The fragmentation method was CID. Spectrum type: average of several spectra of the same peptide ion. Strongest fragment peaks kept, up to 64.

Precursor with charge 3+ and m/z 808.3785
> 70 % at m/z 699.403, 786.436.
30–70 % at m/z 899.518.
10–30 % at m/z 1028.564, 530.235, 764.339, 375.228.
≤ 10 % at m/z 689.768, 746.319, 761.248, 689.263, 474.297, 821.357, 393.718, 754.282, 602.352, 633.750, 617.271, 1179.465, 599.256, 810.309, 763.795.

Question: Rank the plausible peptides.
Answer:
1. LATDESFGNEDSEEISPQVTVR	99%

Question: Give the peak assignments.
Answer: {"y3": 375.228, "y7²⁺": 393.718, "y4": 474.297, "b5": 530.235, "b6-H2O": 599.256, "y5": 602.352, "b6": 617.271, "y6": 699.403, "b7-H2O": 746.319, "b7": 764.339, "y7": 786.436, "b8": 821.357, "y8": 899.518, "y9": 1028.564, "b11": 1179.465}

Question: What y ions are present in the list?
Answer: y3, y4, y5, y6, y7, y8 and y9.

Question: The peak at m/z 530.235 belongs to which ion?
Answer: At m/z 530.235: b5, corresponding to the first 5 residues (LATDE), charge 1+.